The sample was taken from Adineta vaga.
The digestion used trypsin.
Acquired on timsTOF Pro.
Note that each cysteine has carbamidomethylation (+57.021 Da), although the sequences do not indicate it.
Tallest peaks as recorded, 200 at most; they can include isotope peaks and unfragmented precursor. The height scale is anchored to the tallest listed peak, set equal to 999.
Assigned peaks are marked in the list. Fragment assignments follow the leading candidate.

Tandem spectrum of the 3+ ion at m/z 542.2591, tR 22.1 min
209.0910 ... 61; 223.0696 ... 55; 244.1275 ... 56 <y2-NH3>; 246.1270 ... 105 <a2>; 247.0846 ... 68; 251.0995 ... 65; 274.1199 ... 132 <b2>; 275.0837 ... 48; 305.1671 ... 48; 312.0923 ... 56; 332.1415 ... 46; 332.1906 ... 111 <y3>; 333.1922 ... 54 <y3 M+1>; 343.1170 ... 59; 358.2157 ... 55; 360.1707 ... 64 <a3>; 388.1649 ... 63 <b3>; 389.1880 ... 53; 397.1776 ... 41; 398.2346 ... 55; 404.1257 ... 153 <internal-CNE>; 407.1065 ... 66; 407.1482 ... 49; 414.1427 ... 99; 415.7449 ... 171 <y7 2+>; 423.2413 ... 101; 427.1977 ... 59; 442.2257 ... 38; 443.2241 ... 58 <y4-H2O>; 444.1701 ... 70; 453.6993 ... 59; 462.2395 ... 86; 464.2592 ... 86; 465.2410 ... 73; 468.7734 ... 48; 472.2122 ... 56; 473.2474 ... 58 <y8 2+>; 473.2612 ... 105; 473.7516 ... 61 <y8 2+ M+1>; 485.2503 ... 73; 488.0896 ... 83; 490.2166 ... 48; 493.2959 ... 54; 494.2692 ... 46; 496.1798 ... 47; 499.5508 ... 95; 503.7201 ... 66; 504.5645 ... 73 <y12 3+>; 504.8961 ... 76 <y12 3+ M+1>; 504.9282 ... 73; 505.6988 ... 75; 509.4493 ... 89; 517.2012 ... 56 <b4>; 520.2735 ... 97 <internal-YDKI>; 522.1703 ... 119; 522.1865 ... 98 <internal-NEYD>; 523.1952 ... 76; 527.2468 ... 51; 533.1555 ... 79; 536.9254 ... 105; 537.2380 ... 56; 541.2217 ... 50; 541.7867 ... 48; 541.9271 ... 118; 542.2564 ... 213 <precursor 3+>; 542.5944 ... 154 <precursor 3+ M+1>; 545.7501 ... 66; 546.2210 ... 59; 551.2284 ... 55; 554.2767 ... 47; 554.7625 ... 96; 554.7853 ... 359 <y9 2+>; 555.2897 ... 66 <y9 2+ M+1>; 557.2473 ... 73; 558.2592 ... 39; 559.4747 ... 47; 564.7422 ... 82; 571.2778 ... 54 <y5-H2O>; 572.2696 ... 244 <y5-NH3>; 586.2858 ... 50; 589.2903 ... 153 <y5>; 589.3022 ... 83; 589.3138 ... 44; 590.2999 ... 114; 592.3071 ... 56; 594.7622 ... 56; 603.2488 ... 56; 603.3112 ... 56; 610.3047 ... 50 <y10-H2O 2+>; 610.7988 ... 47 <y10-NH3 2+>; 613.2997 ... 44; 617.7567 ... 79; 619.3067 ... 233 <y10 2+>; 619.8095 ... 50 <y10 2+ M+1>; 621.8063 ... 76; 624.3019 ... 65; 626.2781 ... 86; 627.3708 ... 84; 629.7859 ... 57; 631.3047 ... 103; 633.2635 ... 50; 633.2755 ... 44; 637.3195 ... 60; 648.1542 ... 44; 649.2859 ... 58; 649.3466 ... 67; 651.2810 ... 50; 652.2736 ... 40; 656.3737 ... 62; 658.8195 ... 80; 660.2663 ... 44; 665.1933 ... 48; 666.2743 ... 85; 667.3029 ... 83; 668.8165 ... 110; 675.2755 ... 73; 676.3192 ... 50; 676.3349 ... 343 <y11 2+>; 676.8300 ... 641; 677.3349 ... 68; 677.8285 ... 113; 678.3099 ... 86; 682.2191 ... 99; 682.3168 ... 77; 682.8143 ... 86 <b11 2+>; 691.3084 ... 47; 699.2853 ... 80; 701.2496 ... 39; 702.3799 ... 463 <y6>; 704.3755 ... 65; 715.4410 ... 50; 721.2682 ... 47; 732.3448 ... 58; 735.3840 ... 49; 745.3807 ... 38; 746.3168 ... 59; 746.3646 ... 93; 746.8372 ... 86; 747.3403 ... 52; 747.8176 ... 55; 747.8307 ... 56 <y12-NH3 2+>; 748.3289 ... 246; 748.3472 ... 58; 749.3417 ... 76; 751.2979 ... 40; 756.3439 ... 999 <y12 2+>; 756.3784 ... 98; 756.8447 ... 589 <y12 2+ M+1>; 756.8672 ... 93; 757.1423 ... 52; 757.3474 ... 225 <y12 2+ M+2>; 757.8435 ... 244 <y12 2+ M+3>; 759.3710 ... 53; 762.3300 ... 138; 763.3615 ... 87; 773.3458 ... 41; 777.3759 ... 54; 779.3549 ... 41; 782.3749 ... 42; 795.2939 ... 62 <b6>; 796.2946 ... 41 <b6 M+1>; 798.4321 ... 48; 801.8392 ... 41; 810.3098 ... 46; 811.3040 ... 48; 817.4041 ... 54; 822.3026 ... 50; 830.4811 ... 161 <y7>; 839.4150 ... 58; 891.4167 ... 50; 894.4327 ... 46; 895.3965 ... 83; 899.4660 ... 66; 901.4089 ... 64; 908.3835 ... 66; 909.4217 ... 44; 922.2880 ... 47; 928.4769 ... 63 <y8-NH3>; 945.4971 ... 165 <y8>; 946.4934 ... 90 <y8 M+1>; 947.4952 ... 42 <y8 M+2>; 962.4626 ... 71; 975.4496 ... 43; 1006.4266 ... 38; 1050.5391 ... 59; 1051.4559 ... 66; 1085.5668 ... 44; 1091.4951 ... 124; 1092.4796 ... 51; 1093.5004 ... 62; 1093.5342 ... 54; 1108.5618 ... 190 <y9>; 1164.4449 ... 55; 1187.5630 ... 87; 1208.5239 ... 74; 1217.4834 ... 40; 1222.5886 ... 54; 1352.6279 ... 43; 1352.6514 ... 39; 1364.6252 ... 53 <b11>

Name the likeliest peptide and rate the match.
ICNEYDKIQEANK
Confidence: very high